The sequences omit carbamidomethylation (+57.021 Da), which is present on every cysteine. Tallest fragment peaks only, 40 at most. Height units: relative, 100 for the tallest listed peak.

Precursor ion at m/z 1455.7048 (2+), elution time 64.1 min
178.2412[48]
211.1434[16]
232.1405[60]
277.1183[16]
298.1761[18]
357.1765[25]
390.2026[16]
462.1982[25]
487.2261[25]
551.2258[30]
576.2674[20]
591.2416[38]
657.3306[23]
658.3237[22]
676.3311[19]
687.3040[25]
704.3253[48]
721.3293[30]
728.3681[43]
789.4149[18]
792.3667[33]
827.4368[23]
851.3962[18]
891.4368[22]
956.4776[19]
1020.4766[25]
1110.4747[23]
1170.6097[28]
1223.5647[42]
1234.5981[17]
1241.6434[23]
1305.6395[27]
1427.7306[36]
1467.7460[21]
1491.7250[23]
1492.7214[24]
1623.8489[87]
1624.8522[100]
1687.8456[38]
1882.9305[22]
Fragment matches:
* 232.1405 = y2+ +GR
* 551.2258 = y5+ +GM(ox)D
* 721.3293 = y7+ +GL
* 792.3667 = y8+ +A
* 891.4368 = y9+ +V
* 1020.4766 = y10+ +E
* 1234.5981 = y12+ +TL
* 1305.6395 = y13+ +A
* 1491.7250 = y14+ +W
* 1687.8456 = y16+ +PV
* 211.1434 = b2+ +IP
* 298.1761 = b3+ +S
* 576.2674 = b5+ +YN(deam)
* 704.3253 = b6+ +Q
* 1223.5647 = b11+
* 487.2261 = y5-CH4SO+
* 657.3306 = y7-CH4SO+
* 728.3681 = y8-CH4SO+
* 827.4368 = y9-CH4SO+
* 956.4776 = y10-CH4SO+
* 1170.6097 = y12-CH4SO+
* 1241.6434 = y13-CH4SO+
* 1427.7306 = y14-CH4SO+
* 1623.8489 = y16-CH4SO+
* 1882.9305 = y19-CH4SO+
* 687.3040 = b6-NH3+
* 676.3311 = a6+
* 357.1765 = N(deam)QL internal
* 591.2416 = PSYN(deam)Q internal
* 1492.7214 = y14+ isotope
* 1624.8522 = y16-CH4SO+ isotope
Ranking:
1. IPSYN(deam)QLFSGDPVWATLEVAGLGM(ox)DGR (90%)
PTMs: deamidation on N5 and oxidation on M24 | Formula: C130H196N32O42S | Precursor error: +1.5 ppm | Share of listed intensity explained: 83% | Backbone bonds with an ion: 14 of 26 | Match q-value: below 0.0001

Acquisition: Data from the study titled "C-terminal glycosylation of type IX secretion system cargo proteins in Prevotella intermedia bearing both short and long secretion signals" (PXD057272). The sample is from Prevotella intermedia ATCC 25611 = DSM 20706. Conditions of this sample: strain: ATCC 25611; medium: brain-heart infusion and tryptic soy broth with hemin, vitamin K and cysteine; time: 24 h growth. Digestion of the proteins employed trypsin. Mass spectrometer: Orbitrap Fusion Lumos.